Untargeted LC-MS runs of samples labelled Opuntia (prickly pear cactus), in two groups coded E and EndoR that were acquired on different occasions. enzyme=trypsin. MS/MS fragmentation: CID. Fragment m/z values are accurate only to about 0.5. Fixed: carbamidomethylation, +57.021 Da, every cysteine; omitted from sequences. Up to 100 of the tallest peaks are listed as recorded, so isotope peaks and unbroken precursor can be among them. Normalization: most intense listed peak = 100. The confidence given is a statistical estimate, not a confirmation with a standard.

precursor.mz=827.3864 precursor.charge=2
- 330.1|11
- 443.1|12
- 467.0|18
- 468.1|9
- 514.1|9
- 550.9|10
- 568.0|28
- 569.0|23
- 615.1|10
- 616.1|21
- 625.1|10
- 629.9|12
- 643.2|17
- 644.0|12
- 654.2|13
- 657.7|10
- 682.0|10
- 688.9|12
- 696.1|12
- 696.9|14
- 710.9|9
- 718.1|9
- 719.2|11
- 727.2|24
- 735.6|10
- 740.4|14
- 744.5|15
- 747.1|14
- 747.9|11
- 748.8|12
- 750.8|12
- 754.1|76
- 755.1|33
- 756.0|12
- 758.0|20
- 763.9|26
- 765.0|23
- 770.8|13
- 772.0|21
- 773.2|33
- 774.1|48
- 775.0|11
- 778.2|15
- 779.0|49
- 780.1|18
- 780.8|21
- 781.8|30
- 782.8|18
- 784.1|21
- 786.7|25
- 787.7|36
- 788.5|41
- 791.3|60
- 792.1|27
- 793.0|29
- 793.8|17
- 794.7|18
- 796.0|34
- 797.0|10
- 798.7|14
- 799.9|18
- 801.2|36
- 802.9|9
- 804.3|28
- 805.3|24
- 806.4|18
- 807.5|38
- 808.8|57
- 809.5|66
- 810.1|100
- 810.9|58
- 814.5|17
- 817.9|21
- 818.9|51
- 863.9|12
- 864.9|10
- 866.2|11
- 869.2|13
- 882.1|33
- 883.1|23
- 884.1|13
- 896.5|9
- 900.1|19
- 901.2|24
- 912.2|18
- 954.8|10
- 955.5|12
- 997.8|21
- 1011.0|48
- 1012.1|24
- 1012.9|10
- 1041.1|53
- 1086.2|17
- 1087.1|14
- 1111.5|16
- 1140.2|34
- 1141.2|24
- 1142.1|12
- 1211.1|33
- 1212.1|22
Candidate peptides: {"LSELAEEQGETYER": "99%"}
Modifications: none; Chemical formula: C69H108N18O29; Calculated monoisotopic mass: 1652.7530 Da; Precursor mass error: +3.2 ppm; Share of listed intensity explained: 24%; Bond coverage: 10 of 13; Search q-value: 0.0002
Fragment matches: 467.0: y3, 568.0: y4, 696.9: y5, 754.1: y6, 882.1: y7, 1011.0: y8, 1140.2: y9, 1211.1: y10, 770.8: y13^2, 330.1: b3, 443.1: b4, 514.1: b5, 643.2: b6, 900.1: b8, 1086.2: b10, 625.1: b6-18, 615.1: a6, 755.1: y6 M+1, 883.1: y7 M+1, 1012.1: y8 M+1, 1087.1: b10 M+1, 1141.2: y9 M+1, 1212.1: y10 M+1